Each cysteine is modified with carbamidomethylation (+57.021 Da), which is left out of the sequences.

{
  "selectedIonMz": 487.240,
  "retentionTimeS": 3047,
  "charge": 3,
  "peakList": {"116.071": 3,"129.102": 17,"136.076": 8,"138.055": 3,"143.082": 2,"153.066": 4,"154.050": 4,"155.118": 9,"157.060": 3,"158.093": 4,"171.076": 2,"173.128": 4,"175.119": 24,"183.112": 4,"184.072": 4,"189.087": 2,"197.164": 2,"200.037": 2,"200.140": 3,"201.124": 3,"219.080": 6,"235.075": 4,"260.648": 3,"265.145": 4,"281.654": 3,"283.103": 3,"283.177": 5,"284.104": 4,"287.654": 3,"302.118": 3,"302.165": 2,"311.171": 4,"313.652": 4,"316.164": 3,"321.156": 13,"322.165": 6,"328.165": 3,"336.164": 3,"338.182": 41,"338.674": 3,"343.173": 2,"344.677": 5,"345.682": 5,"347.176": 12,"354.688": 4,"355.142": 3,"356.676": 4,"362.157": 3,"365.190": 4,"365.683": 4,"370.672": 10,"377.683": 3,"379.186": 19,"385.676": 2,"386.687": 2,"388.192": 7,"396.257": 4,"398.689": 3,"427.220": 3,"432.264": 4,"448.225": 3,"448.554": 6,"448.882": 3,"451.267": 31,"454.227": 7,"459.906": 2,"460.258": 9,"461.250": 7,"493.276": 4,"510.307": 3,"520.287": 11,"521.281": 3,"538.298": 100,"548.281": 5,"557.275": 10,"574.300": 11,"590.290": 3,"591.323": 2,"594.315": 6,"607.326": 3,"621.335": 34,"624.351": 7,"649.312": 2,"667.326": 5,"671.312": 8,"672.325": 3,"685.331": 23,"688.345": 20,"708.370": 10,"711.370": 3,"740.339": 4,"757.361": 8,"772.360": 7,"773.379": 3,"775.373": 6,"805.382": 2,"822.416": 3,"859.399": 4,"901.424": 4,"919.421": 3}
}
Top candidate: KAM[Oxidation]LNNSM[Oxidation]SLYR
P(correct): 0.99
Chemical formula: C60H102N18O20S2
Theoretical neutral mass: 1458.6959 Da
Cleavages seen: 10 of 11
Protein's organism: Saccharomyces cerevisiae
Precursor neutral mass: 1458.698 Da
Order not shown by the fragments: K1-A2
Peak assignments: 136.076 -> imm Y | 158.093 -> y1-17 | 173.128 -> int(SL-28) | 175.119 -> y1 | 183.112 -> b2-17 | 200.140 -> b2 | 201.124 -> int(SL) | 219.080 -> int(AM[Oxidation]) | 235.075 -> int(SM[Oxidation]) | 260.648 -> y4-18(2+) | 283.177 -> b3-64 | 287.654 -> b5(2+) | 311.171 -> y5-64(2+) | 321.156 -> y2-17 | 336.164 -> b6-17(2+) | 338.182 -> y2 | 343.173 -> y5(2+) | 344.677 -> b6(2+) | 347.176 -> b3 | 354.688 -> y6-64(2+) | 377.683 -> y6-18(2+) | 379.186 -> b7-18(2+) | 386.687 -> y6(2+) | 388.192 -> b7(2+) | 396.257 -> b4-64 | 432.264 -> a4 | 451.267 -> y3 | 460.258 -> b4 | 510.307 -> b5-64 | 520.287 -> y4-18 | 521.281 -> y4-17 | 538.298 -> y4 | 557.275 -> y9(2+) | 574.300 -> b5 | 621.335 -> y5-64 | 667.326 -> y5-18 | 671.312 -> b6-17 | 685.331 -> y5 | 688.345 -> b6 | 708.370 -> y6-64 | 757.361 -> b7-18 | 772.360 -> y6 | 775.373 -> b7 | 822.416 -> y7-64

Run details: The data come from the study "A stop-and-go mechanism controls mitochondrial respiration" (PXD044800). Species sampled: Saccharomyces cerevisiae. Mitochondria solubilised in digitonin for blue-native PAGE slices, or in Laemmli buffer for SDS-PAGE sections; in-gel tryptic digestion; nano-LC C18 reversed phase; Orbitrap Exploris 480, positive mode, data-dependent HCD MS/MS, label-free. Conditions of this sample: material: mitochondria. Proteins were subjected to digestion with trypsin. The instrument used was Orbitrap Exploris 480.